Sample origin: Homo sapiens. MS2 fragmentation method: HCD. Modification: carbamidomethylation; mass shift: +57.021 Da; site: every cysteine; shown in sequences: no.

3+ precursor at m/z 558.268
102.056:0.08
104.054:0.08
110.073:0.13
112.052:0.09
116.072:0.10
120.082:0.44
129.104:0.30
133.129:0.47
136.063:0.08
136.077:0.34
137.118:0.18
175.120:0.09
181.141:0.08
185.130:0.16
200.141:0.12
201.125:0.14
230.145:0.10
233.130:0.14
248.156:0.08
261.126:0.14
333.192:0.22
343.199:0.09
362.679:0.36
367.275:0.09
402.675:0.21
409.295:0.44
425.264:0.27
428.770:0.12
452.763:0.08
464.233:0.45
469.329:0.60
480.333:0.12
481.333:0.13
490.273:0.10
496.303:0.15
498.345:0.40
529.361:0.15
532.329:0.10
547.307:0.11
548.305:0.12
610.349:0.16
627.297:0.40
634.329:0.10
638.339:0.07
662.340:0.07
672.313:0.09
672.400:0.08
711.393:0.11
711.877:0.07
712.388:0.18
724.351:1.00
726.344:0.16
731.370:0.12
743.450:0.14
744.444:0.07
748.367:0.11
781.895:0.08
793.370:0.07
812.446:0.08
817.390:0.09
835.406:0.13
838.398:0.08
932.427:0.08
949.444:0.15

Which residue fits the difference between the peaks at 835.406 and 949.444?
The gap amounts to 114.038; the matching residue is asparagine (N) at residue mass 114.043.

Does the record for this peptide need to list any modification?
No.

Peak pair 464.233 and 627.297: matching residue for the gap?
Between the peaks lies a gap of 163.064, matching tyrosine (Y), for which the residue mass is 163.063.

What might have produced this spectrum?
KDVFGSNSNPYMGTR
Estimated confidence: near certain

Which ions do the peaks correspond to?
175.12 = y_1, 333.19 = y_3, 464.23 = y_4, 627.30 = y_5, 724.35 = y_6, 362.68 = y_6++, 838.40 = y_7, 343.20 = b_3, 490.27 = b_4, 634.33 = b_6, 748.37 = b_7, 835.41 = b_8, 949.44 = b_9, 817.39 = b_8-H2O, 932.43 = b_9-NH3, 104.05 = M immonium, 120.08 = F immonium, 136.08 = Y immonium